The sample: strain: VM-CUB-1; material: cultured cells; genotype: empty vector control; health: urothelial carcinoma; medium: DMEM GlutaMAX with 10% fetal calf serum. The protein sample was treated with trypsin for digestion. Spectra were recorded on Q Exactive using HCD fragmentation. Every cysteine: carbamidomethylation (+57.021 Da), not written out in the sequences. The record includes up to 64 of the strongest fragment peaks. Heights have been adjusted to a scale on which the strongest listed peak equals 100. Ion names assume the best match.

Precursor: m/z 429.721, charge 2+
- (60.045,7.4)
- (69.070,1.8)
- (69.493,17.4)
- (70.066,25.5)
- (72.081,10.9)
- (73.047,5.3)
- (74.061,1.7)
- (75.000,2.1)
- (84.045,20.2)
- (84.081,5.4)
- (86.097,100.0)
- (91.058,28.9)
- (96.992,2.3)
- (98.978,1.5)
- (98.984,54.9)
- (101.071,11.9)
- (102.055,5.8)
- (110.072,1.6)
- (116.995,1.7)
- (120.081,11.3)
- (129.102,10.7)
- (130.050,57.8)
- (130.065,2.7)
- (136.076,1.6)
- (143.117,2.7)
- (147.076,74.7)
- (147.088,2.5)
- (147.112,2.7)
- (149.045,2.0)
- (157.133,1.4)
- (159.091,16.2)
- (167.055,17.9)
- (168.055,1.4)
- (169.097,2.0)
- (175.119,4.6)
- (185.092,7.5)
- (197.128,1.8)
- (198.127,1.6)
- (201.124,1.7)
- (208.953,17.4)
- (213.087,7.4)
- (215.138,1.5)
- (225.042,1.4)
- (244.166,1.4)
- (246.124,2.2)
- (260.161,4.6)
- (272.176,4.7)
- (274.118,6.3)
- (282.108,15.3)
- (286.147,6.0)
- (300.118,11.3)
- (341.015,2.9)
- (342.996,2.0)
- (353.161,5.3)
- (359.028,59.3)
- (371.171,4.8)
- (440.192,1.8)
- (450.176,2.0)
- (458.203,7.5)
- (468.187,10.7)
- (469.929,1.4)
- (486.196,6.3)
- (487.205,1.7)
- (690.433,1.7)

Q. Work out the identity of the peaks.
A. 147.076: y1 +Q; 260.161: y2 +I; 213.087: b2 +DP; 300.118: b3 +S; 486.196: b4 +W; 130.050: y1-NH3; 282.108: b3-H2O; 468.187: b4-H2O; 185.092: a2; 458.203: a4; 246.124: internal SW-CO; 274.118: internal SW; 353.161: internal PSW-H2O; 371.171: internal PSW; 60.045: imm S; 70.066: imm P; 84.045: imm Q-NH3; 86.097: imm L/I; 101.071: imm Q; 159.091: imm W

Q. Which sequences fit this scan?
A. DPSWIIQ (probable, 95%)

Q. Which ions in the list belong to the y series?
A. y1 and y2.